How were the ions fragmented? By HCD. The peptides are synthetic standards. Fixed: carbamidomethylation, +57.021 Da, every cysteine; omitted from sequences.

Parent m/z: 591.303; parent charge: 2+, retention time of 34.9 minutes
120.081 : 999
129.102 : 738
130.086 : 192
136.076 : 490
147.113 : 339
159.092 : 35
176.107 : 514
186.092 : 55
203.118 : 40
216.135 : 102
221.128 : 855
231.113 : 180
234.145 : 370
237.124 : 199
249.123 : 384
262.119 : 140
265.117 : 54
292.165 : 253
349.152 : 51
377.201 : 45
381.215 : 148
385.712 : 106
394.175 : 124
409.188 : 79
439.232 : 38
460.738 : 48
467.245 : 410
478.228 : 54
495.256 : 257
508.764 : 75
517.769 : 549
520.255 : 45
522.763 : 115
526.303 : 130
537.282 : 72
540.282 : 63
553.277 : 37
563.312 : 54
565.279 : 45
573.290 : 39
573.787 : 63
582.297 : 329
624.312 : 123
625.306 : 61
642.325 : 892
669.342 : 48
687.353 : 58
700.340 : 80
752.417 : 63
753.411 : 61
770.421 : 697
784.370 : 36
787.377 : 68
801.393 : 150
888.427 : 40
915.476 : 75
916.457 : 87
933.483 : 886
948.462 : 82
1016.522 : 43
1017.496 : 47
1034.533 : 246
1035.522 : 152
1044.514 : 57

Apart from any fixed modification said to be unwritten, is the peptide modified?
No, none.

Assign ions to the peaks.
immonium F 120.081
y1-H2O 129.102
y1-NH3 130.086
immonium Y 136.076
y1 147.113
y2-H2O 216.135
a2 221.128
b2-H2O 231.113
y2 234.145
internal TY-CO 237.124
b2 249.123
internal FN 262.119
internal TY 265.117
internal YK 292.165
internal NFS 349.152
y6-NH3^2+ 377.201
y3 381.215
y6^2+ 385.712
b3-H2O 394.175
internal FNF 409.188
internal YKF 439.232
y7^2+ 467.245
y4-NH3 478.228
y4 495.256
y8-H2O^2+ 508.764
y8^2+ 517.769
internal KFNF 537.282
b4 540.282
internal YKFN 553.277
precursor-H2O^2+ 582.297
y5-H2O 624.312
y5 642.325
b5-H2O 669.342
b5 687.353
y6 770.421
b6-NH3 784.370
b6 801.393
y7-H2O 915.476
y7-NH3 916.457
y7 933.483
b7 948.462
y8-H2O 1016.522
y8 1034.533

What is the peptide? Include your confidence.
FTYKFNFSK
Confidence in the match: confident, 99%

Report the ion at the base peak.
m/z 120.081 is labelled immonium F, which refers to the immonium ion of phenylalanine.